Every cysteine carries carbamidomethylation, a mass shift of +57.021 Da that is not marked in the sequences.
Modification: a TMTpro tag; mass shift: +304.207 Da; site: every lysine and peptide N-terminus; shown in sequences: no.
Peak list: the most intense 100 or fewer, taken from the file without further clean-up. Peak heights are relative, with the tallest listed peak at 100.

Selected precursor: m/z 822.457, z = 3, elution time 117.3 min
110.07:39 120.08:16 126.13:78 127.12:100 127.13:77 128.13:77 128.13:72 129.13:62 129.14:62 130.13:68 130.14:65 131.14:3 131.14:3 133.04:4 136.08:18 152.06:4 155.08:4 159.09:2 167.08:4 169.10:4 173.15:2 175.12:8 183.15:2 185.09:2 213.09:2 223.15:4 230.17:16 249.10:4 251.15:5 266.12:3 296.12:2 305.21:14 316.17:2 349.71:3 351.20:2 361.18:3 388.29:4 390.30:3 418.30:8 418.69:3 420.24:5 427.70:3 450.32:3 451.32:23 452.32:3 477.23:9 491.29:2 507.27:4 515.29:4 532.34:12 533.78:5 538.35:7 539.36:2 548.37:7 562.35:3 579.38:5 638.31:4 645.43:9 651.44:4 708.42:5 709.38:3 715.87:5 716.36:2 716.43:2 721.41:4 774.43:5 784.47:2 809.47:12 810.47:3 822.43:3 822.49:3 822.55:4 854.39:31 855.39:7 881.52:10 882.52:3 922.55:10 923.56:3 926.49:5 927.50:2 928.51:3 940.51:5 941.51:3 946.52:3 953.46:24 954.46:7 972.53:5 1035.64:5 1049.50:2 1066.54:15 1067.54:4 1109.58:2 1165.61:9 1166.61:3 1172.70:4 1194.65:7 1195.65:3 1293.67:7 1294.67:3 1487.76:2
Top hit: DSMTDVIVQHLITEQK
Confidence: very strong
Modifications: only the fixed ones | Chemical formula: C95[13C]14H183N23[15N]4O34S | Matched intensity: 77% | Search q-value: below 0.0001 | Protein match: Intraflagellar transport protein 122 homolog (IFT122, Q9HBG6) | Taxon: Homo sapiens | Observed mass: 2464.349 Da | Order not shown by the fragments: T4-D5
Interpreted peaks:
451.32	y1
579.38	y2
708.42	y3
809.47	y4
922.55	y5
1035.64	y6
1172.70	y7
420.24	b1
507.27	b2
638.31	b3
854.39	b5
953.46	b6
1066.54	b7
1165.61	b8
1293.67	b9
715.87	b10++
562.35	y2-NH3
223.15	int HL-CO
251.15	int HL
266.12	int QH
110.07	H immonium
305.21	whole tag
126.13	tag reporter
127.12	tag reporter
127.13	tag reporter
128.13	tag reporter
128.13	tag reporter
129.13	tag reporter
129.14	tag reporter
130.13	tag reporter
130.14	tag reporter
131.14	tag reporter
131.14	tag reporter
452.32	y1 isotope
716.36	b10++ isotope
810.47	y4 isotope
855.39	b5 isotope
923.56	y5 isotope
954.46	b6 isotope
1067.54	b7 isotope
1166.61	b8 isotope
1294.67	b9 isotope

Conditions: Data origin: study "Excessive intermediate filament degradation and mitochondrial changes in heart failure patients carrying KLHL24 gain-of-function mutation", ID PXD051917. The analysed material came from Homo sapiens. Digestion of the proteins employed trypsin. Acquired on Orbitrap Exploris 480 with HCD.